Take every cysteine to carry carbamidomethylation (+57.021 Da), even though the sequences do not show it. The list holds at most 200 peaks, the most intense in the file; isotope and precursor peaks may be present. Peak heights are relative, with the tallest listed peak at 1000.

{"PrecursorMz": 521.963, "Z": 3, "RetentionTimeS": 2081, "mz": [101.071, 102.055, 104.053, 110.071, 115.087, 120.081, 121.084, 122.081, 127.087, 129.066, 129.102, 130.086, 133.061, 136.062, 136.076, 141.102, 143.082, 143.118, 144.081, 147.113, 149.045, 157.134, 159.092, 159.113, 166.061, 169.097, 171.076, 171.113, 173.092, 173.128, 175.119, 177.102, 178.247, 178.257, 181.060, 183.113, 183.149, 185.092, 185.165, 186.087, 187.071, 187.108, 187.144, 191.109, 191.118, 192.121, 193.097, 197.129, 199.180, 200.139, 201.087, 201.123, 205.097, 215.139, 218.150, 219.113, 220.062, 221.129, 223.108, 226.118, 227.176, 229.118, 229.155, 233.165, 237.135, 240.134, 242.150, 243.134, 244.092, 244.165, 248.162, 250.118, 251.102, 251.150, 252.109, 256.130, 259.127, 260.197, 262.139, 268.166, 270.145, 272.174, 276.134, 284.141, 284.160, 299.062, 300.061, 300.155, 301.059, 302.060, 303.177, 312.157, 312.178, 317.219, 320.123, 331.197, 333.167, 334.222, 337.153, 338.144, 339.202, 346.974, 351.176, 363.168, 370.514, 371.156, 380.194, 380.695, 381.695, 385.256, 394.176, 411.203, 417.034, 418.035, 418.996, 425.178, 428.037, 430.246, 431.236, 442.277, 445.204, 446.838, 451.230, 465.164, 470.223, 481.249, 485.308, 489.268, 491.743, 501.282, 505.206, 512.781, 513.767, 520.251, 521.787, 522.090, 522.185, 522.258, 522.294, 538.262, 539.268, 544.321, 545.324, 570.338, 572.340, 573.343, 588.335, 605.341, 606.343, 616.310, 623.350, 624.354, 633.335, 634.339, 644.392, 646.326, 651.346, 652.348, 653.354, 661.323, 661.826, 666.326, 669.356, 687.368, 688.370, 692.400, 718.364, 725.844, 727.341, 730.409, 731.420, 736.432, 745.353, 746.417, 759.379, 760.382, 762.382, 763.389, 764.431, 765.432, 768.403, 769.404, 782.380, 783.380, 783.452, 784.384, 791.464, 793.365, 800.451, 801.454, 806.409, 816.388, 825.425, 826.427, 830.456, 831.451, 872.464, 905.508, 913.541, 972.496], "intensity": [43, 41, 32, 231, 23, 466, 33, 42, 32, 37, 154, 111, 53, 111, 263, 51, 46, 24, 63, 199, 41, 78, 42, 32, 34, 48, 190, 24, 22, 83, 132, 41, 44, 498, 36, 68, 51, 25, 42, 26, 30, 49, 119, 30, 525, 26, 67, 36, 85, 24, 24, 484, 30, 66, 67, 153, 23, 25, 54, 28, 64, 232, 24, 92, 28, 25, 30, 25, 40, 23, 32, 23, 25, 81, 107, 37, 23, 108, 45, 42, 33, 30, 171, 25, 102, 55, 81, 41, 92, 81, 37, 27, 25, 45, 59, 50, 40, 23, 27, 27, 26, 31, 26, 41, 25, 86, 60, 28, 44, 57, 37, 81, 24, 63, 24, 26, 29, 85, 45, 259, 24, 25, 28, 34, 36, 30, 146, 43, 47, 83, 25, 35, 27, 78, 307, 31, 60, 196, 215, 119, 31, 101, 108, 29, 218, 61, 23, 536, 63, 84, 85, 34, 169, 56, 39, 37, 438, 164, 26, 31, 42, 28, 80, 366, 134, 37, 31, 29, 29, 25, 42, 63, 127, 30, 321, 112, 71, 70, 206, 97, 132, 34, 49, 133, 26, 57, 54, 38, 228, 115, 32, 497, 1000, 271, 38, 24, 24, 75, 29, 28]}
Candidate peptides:
* IHAESLLLDSPAVAK 99%
Mods: none
Chemical formula: C70H118N18O22
Calculated mass: 1562.8668 Da
Intensity explained: 27%
Cleavages seen: 11 of 14
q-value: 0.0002
Protein match: Oxysterol-binding protein-related protein 3 (OSBPL3, Q9H4L5)
Residues: 401-415
Neutral mass: 1562.867 Da
What each peak is: 201.123 -> y2-17, 651.346 -> b6, 687.368 -> y7, 110.071 -> imm(H), 800.451 -> y8, 572.340 -> y6, 764.431 -> b7, 147.113 -> y1, 633.335 -> b6-18, 652.348 -> b6 M+1, 129.102 -> y1-18, 485.308 -> y5, 688.370 -> y7 M+1, 538.262 -> b5, 801.454 -> y8 M+1, 130.086 -> y1-17, 765.432 -> b7 M+1, 371.156 -> DSPA internal, 623.350 -> a6, 251.150 -> b2, 669.356 -> y7-18, 520.251 -> b5-18, 218.150 -> y2, 736.432 -> a7, 573.343 -> y6 M+1, 634.339 -> b6-18 M+1, 317.219 -> y3, 268.166 -> PAV internal, 102.055 -> imm(E), 256.130 -> SPA internal, 624.354 -> a6 M+1, 159.113 -> y3(2+), 539.268 -> b5 M+1, 242.150 -> AVA internal, 746.417 -> b7-18, 913.541 -> y9, 451.230 -> b4, 226.118 -> b4(2+), 338.144 -> HAE internal, 653.354 -> b6 M+2, 425.178 -> HAES internal, 339.202 -> PAVA internal, 200.139 -> y2-18

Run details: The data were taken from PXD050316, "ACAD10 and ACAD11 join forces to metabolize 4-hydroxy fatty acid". The biological material was derived from Homo sapiens. The sample: material: cell lysate affinity pull-down; extract: anti-HA pull-down. Digested with trypsin. The spectra come from Orbitrap Fusion Lumos, and fragmentation was by HCD.